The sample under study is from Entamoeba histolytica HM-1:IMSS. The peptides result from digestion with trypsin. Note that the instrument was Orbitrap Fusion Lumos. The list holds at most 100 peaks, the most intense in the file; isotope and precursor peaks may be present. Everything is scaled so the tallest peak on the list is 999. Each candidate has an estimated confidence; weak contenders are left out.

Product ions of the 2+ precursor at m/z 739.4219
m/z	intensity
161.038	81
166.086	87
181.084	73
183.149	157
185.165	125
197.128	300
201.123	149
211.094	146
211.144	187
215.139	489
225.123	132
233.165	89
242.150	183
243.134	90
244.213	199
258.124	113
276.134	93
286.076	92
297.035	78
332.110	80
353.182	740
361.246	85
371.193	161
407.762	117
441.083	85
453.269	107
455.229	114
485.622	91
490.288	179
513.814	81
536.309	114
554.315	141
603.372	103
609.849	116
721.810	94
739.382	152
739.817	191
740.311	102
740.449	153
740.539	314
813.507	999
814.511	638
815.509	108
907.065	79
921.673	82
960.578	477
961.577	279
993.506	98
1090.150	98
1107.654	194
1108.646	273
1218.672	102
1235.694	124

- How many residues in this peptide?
  12 amino acid residues.

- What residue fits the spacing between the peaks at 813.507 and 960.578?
  Delta = 147.071; match: phenylalanine (F) (residue mass 147.068).

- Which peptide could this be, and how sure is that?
  - ELQFFPLLETLK (99%)

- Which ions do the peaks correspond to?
  y7 (813.507), b3-H2O (353.182), y7 M+1 (814.511), a2 (215.139), y8 (960.578), y8 M+1 (961.577), y9 (1107.654), internal PL (211.144), internal LQ (242.150), y4 (490.288), b3 (371.193), internal PL-CO (183.149), b2-H2O (225.123), y10 (1235.694), y10-NH3++ (609.849), y7 M+2 (815.509), internal PLLE (453.269), y5 (603.372), y10-NH3 (1218.672), internal QF (276.134), b2 (243.134), y3 (361.246)

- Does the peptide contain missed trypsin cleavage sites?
  No.

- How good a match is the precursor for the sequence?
  Error in ppm: +4.3 (calculated m/z 739.4187).

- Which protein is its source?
  Leucine-rich repeat containing protein (EHI_001170, C4M1J5), residues 68 to 79.

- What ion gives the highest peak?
  m/z 813.507, ion y7, the last 7 residues (PLLETLK), charge 1+.